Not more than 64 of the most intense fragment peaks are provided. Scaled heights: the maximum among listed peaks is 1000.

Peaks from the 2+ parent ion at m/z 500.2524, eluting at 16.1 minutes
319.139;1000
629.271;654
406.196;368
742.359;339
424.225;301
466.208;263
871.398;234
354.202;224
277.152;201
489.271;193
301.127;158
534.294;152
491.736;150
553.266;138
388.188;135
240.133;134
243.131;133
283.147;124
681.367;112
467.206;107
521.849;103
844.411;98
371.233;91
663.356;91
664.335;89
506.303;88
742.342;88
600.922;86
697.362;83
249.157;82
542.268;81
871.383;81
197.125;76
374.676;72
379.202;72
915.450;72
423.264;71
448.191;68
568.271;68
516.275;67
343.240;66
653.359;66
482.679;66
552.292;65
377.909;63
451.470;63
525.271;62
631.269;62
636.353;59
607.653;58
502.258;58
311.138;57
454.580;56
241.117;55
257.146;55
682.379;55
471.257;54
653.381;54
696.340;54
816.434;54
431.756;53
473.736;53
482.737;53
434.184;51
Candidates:
1. KELYFYH (strong)
Mods: none; Error: +4.1 ppm; Matched intensity: 67%; Backbone bonds with an ion: 6 of 6
Explained peaks:
mz,ion
240.133,b2-H2O
241.117,b2-NH3
249.157,internal LY-CO
277.152,internal LY
283.147,internal YF-CO
301.127,y2-H2O
311.138,internal YF
319.139,y2
343.240,a3
354.202,b3-NH3
371.233,b3
388.188,internal ELY-H2O
406.196,internal ELY
424.225,internal LYF
466.208,y3
491.736,prec-NH3++
516.275,b4-H2O
534.294,b4
553.266,internal ELYF
629.271,y4
663.356,b5-H2O
664.335,b5-NH3
681.367,b5
742.359,y5
816.434,a6
844.411,b6
871.398,y6

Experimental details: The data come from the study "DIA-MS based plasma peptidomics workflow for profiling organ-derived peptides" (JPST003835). Sample organism: Mus musculus. Sample conditions: material: cerebellum; extract: endogenous peptide extract. Proteolytic digestion was not part of the sample preparation. Spectra from timsTOF HT.